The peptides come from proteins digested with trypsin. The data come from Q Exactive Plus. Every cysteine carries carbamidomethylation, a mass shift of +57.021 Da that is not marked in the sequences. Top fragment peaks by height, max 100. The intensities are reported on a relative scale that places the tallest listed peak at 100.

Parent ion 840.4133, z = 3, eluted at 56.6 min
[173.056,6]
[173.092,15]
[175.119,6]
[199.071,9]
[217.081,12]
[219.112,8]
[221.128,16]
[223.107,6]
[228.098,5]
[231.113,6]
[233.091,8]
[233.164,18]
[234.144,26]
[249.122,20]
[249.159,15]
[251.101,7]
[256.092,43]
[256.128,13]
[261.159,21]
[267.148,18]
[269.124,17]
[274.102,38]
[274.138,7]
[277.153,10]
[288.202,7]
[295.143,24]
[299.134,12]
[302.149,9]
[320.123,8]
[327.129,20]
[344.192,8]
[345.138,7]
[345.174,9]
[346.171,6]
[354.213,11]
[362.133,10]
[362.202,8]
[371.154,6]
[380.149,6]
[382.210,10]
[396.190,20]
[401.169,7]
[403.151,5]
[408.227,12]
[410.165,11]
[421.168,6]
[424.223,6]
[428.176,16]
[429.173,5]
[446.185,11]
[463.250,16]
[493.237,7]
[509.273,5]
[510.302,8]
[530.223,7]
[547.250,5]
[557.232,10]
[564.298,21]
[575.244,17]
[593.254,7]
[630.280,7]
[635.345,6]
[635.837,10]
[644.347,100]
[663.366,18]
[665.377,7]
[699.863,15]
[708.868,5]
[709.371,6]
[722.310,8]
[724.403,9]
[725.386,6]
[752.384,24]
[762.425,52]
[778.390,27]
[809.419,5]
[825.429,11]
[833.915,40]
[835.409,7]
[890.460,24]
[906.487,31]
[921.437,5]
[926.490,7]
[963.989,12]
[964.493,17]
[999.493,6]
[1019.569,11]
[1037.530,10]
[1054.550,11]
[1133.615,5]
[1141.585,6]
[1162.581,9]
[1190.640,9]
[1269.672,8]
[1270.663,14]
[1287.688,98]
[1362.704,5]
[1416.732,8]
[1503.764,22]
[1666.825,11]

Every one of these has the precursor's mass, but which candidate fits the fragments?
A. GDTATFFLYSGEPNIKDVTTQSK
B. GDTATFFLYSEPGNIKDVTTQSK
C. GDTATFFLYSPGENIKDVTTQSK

B. Matched b and y ions per candidate: 23 for A, 26 for B and 23 for C.

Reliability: 99%
Marked peaks: [(173.06, "b2"), (173.09, "y3-NH3²⁺"), (199.07, "internal DT-H2O"), (217.08, "internal DT"), (221.13, "internal TF-CO"), (223.11, "internal YS-CO"), (231.11, "internal TF-H2O"), (233.09, "internal YS-H2O"), (233.16, "internal FL-CO"), (234.14, "y2"), (249.12, "internal TF"), (249.16, "internal LY-CO"), (251.10, "internal YS"), (256.09, "b3-H2O"), (261.16, "internal FL"), (267.15, "internal FF-CO"), (269.12, "internal PGN"), (274.10, "b3"), (274.14, "y5-NH3²⁺"), (277.15, "internal LY"), (295.14, "internal FF"), (327.13, "b4-H2O"), (344.19, "y3-H2O"), (345.14, "b4"), (345.17, "y3-NH3"), (362.20, "y3"), (371.15, "internal SEPG"), (382.21, "internal PGNI"), (396.19, "internal TFF"), (408.23, "internal FFL"), (424.22, "internal FLY"), (428.18, "b5-H2O"), (446.19, "b5"), (463.25, "y4"), (509.27, "internal TFFL"), (510.30, "internal PGNIK"), (564.30, "y5"), (575.24, "b6-H2O"), (593.25, "b6"), (635.35, "y12-H2O²⁺"), (635.84, "y12-NH3²⁺"), (644.35, "y12²⁺"), (663.37, "y6"), (699.86, "y13-H2O²⁺"), (708.87, "y13²⁺"), (709.37, "y13²⁺ iso1"), (722.31, "b7-H2O"), (752.38, "y14²⁺"), (778.39, "y7"), (833.92, "y15²⁺"), (890.46, "y16²⁺"), (906.49, "y8"), (963.99, "y17²⁺"), (964.49, "y17²⁺ iso1"), (1019.57, "y9"), (1037.53, "y18²⁺"), (1133.62, "y10"), (1190.64, "y11"), (1269.67, "y12-H2O"), (1270.66, "y12-NH3"), (1287.69, "y12"), (1416.73, "y13"), (1503.76, "y14"), (1666.83, "y15")]